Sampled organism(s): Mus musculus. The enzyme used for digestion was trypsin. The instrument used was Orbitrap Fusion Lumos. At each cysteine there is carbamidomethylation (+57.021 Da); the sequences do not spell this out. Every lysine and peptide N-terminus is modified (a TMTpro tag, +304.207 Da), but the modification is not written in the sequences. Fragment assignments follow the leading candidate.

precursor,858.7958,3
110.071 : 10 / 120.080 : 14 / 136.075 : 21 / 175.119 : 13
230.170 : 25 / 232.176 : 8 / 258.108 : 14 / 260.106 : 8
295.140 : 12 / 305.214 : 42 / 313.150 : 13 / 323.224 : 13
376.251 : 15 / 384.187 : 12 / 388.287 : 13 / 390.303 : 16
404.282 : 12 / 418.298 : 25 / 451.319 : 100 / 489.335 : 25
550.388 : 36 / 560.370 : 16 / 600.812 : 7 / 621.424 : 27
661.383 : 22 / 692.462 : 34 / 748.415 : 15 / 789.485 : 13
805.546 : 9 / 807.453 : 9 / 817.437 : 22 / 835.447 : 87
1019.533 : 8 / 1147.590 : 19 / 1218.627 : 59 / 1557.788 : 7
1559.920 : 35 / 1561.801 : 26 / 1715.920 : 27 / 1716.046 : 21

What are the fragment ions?
136.08 immonium Y
258.11 internal-QE
260.11 internal-MQ
295.14 internal-PSQ-H2O
305.21 whole tag
313.15 internal-PSQ
376.25 b1
384.19 internal-PSQA
451.32 y1
489.34 b2
550.39 y2
621.42 y3
661.38 b4
692.46 y4
748.42 b5
805.55 y5
807.45 a6
817.44 b6-H2O
835.45 b6
1019.53 b8
1147.59 b9
1218.63 b10

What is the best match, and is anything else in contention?
- ALGDSSPSQAMQEYIAAVK [near certain, 99%]

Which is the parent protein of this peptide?
Acyl-CoA-binding domain-containing protein 6 (Acbd6, Q9D061), residues 101 to 119.

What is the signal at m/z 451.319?
It is y1 at m/z 451.319: the last residue (K), charge 1+.

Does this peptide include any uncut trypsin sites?
None were missed.

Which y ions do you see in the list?
y1, y2, y3, y4 and y5.